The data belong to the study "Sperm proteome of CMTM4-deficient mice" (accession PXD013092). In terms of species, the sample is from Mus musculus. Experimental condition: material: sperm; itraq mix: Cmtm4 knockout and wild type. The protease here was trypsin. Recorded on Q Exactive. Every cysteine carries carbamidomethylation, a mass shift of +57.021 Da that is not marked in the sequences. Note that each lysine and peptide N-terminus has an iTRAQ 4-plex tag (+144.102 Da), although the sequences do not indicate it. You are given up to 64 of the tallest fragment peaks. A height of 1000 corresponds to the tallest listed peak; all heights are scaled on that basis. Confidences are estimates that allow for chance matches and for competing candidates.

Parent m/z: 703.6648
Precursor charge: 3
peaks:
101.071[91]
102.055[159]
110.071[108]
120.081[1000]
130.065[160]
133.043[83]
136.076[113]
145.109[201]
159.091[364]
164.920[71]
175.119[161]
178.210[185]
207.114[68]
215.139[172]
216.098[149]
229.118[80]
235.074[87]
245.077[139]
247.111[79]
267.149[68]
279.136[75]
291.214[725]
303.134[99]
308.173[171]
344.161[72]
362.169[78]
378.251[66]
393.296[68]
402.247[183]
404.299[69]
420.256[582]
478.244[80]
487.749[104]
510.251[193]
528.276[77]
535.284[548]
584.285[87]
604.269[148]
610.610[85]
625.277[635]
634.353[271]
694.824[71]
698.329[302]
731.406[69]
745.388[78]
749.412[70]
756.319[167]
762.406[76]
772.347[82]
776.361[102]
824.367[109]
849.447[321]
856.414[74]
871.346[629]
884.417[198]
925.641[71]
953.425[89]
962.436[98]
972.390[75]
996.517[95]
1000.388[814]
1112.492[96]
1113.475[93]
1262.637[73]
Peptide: YMADMDELFSQVDEK - secure, 99%
PTMs: only the fixed ones; Precursor mass error: +1.9 ppm; Share of listed intensity explained: 64%; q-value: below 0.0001
Fragment assignments:
ion	m/z
Q immonium	101.07
E immonium	102.06
F immonium	120.08
Y immonium	136.08
whole tag	145.11
SQ internal	216.10
DE internal	245.08
y(1)	291.21
b(1)	308.17
y(2)-H2O	402.25
y(2)	420.26
b(3)	510.25
y(3)	535.28
b(4)	625.28
y(4)	634.35
y(5)-NH3	745.39
b(5)	756.32
y(5)	762.41
y(6)	849.45
b(6)	871.35
a(7)	972.39
y(7)	996.52
b(7)	1000.39
b(8)	1113.48